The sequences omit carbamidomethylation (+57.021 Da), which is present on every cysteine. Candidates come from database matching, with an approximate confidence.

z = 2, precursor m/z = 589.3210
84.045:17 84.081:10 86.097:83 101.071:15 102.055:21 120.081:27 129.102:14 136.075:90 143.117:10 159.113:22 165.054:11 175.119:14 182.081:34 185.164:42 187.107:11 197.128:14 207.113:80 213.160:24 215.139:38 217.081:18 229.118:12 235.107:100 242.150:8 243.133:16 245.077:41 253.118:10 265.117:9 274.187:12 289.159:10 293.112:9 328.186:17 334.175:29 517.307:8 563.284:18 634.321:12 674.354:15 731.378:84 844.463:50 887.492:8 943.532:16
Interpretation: AYVLGGSQLGGR - 99%
Theoretical neutral mass: 1176.6251 Da; Precursor mass error: +2.0 ppm; Explained intensity: 63%; Backbone bonds with an ion: 6 of 11; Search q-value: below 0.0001; Source protein: Kelch-like protein 31 (klhl31, Q6Q7X9); Location: 516-527; Taxon: Danio rerio
Peak labels: Q-NH3 immonium = 84.045, L/I immonium = 86.097, Q immonium = 101.071, Y immonium = 136.075, y1 = 175.119, internal-VL-CO = 185.164, a2 = 207.113, internal-VL = 213.160, b2 = 235.107, internal-QL = 242.150, y3 = 289.159, b3 = 334.175, y7 = 674.354, y8 = 731.378, y9 = 844.463, y10 = 943.532

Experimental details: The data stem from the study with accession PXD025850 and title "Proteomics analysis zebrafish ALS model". Source organism: Danio rerio. Sample conditions: material: whole larvae; time: 6 days post fertilization. The enzyme used for digestion was trypsin. Spectra were acquired on Q Exactive.